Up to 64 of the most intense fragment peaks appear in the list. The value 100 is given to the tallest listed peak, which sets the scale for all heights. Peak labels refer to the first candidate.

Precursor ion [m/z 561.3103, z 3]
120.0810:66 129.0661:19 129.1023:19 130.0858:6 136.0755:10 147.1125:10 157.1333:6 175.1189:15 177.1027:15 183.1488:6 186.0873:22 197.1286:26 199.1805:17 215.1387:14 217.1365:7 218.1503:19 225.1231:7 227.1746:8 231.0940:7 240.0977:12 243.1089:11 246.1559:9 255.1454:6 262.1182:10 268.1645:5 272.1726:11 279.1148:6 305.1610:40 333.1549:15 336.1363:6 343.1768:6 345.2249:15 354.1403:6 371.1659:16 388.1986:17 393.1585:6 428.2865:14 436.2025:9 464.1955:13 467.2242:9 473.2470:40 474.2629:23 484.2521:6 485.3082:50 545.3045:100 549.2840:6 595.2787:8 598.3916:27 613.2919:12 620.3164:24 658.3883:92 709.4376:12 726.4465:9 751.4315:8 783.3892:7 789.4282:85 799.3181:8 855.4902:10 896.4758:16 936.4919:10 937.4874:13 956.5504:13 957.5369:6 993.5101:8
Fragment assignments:
y1: 147.1125
y2: 218.1503
y4: 428.2865
y5: 485.3082
y6: 598.3916
y7: 726.4465
y8: 855.4902
y9: 956.5504
b5: 613.2919
y1-H2O: 129.1023
y1-NH3: 130.0858
b2-H2O: 225.1231
b4-H2O: 467.2242
b5-H2O: 595.2787
a2: 215.1387
ID: EINQQITEQIGPIAK
Reliability: 99%
Other contenders: -
Chemical formula: C73H124N20O25
Calculated mass: 1680.9046 Da
Precursor error: +2.6 ppm
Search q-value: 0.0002
Stretches of unproven order: E1-Q5, P12-I13
Probably co-isolated: AGGFMIAEVAR, 2+, precursor 561.29. Ions: b2 129.0661, y1 175.1189, b3 186.0873, y2 246.1559, b4 333.1549, y3 345.2249, b5 464.1955, y4 474.2629, y5 545.3045, y6 658.3883, y7 789.4282, y8 936.4919

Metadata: Source organism: Maribacter sp. MAR_2009_72. Recorded for this sample: strain: MAR_2009_72 (DSM 29384); material: cells; medium: HaHa_100V with 0.3 g/L casamino acids; treatment: galactose; dose: 2 g/L; time: harvest at OD600 0.25. The digesting enzyme was trypsin. The mass spectrometer used was Q Exactive HF, with HCD as the fragmentation method.